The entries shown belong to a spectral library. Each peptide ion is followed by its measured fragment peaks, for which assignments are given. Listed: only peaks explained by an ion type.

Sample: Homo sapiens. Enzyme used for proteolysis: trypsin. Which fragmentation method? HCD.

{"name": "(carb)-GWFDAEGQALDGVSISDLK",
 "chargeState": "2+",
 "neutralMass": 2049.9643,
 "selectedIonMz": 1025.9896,
 "mz": [120.081, 129.102, 147.113, 159.092, 201.087, 260.197, 263.103, 287.114, 434.184, 449.185, 462.258, 549.212, 575.342, 620.249, 662.376, 818.474, 933.495, 1005.421, 1046.581, 1117.619, 1302.710],
 "rel": [11, 14, 20, 65, 12, 38, 16, 100, 19, 26, 41, 51, 18, 23, 57, 19, 14, 20, 24, 26, 36],
 "ann": ["F immonium", "y1-H2O", "y1", "W immonium", "int AE", "y2", "int FD", "b2", "b3", "int WFD", "y4", "b4", "y5", "b5", "y6", "y8", "y9", "b9", "y10", "y11", "y13"]}
Confidence: very strong